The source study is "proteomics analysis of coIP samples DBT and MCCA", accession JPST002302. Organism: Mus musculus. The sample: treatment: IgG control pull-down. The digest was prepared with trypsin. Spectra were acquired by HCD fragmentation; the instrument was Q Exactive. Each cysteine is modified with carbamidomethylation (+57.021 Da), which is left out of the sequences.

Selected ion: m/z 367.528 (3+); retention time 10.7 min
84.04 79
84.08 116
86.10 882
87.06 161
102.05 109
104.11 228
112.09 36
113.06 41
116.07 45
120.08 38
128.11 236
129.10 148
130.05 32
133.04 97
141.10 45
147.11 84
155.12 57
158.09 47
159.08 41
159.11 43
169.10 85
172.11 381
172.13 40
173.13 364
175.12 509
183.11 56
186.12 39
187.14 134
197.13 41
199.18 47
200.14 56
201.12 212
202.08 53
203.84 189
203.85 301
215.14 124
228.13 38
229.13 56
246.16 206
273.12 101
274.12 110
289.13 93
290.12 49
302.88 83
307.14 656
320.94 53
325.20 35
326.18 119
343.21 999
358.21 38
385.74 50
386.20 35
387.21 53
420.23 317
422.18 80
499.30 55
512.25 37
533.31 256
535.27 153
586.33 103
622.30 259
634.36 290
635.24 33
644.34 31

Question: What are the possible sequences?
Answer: ASNLESGVPAR (99%)

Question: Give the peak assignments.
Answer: 175.12 = y1 | 246.16 = y2 | 343.21 = y3 | 172.11 = y3++ | 499.30 = y5 | 586.33 = y6 | 159.08 = b2 | 273.12 = b3 | 386.20 = b4 | 158.09 = y1-NH3 | 229.13 = y2-NH3 | 325.20 = y3-H2O | 326.18 = y3-NH3 | 358.21 = a4 | 84.04 = immonium E-H2O | 86.10 = immonium L/I | 87.06 = immonium N | 102.05 = immonium E | 112.09 = immonium R-NH3

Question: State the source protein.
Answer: Ig kappa chain V-III region PC 6684 (P01670), residues 55 to 65; it is shared, with other genes numbering 13.